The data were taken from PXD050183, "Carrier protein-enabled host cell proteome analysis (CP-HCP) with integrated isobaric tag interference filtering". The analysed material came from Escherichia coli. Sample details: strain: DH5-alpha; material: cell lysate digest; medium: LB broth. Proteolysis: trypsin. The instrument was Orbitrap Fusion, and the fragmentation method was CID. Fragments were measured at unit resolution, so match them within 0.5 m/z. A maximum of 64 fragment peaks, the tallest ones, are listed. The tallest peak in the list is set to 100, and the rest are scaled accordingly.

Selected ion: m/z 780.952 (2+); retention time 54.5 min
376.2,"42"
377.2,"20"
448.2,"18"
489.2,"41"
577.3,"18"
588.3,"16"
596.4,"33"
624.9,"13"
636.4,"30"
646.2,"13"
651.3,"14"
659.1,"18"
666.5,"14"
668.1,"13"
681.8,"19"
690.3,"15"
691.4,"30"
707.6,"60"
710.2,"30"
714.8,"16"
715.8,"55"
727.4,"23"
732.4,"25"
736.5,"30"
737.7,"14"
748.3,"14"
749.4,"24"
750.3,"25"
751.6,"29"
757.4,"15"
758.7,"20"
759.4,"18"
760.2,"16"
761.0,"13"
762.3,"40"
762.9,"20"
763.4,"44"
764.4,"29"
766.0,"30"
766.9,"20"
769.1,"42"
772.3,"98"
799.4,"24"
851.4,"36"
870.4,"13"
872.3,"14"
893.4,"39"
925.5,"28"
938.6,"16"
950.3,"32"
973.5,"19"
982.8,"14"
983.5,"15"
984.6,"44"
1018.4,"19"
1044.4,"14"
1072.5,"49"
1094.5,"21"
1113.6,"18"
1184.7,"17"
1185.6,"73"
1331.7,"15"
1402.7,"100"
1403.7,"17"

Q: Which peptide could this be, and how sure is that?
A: [TMT6plex]-FAENAYFIK[TMT6plex]
Probability correct: 99%

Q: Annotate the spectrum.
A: y1+ (376.2), b1+ (377.2), b2+ (448.2), y2+ (489.2), b3+ (577.3), y3+ (636.4), b4+ (691.4), b5+ (762.3), precursor-H2O++ (772.3), y4+ (799.4), y5+ (870.4), b6+ (925.5), y6+ (984.6), b7+ (1072.5), y7+ (1113.6), y8+ (1184.7), b8+ (1185.6)

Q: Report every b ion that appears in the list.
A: b1, b2, b3, b4, b5, b6, b7 and b8.

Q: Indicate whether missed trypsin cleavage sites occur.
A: No, none.

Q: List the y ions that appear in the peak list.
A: y1, y2, y3, y4, y5, y6, y7 and y8.